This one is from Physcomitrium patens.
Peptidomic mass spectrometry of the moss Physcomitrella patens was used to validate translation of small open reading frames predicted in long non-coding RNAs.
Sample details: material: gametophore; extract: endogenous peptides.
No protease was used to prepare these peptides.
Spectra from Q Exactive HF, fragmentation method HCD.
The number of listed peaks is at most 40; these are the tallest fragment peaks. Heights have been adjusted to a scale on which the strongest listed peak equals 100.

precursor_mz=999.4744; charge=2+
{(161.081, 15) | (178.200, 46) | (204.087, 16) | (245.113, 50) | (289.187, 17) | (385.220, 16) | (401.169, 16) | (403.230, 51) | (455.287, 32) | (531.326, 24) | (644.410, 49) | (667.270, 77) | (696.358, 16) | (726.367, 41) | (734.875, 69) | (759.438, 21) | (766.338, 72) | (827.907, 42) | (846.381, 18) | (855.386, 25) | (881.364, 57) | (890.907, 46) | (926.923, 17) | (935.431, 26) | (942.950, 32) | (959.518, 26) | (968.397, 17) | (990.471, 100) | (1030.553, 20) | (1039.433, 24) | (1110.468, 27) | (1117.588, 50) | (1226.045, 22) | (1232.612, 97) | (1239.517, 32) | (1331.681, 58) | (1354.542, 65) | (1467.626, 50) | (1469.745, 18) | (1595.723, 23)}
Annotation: y(3) +AAK 289.19; y(4) +N 403.23; y(5) +K 531.33; y(6) +L 644.41; y(7) +D 759.44; y(9) +AE 959.52; y(10) +A 1030.55; y(11) +S 1117.59; y(12) +D 1232.61; y(13) +V 1331.68; y(14)++ +H 734.88; y(16)++ +GE 827.91; y(18)++ +TE 942.95; b(4) 401.17; b(6) +EH 667.27; b(7) +V 766.34; b(8) +D 881.36; b(9) +S 968.40; b(10) +A 1039.43; b(11) +A 1110.47; b(12) +E 1239.52; b(13) +D 1354.54; b(14) +L 1467.63; b(15) +K 1595.72; b(16)++ +N 855.39; b(17)++ +A 890.91; y(4)-H2O 385.22; y(14)-NH3++ 726.37; b(16)-H2O++ 846.38; precursor-H2O++ 990.47
Likeliest peptide: (ac)-ATEGEHVDSAAEDLKNAAK
Confidence in the match: 99%
Modifications: acetylation on the N-terminus; Elemental formula: C82H132N24O34; Calculated mass: 1996.9338 Da; Matched intensity: 83%; Species: Physcomitrium patens; Measured neutral mass: 1996.934 Da; Residues whose order the peaks leave open: T2-E3, A18-K19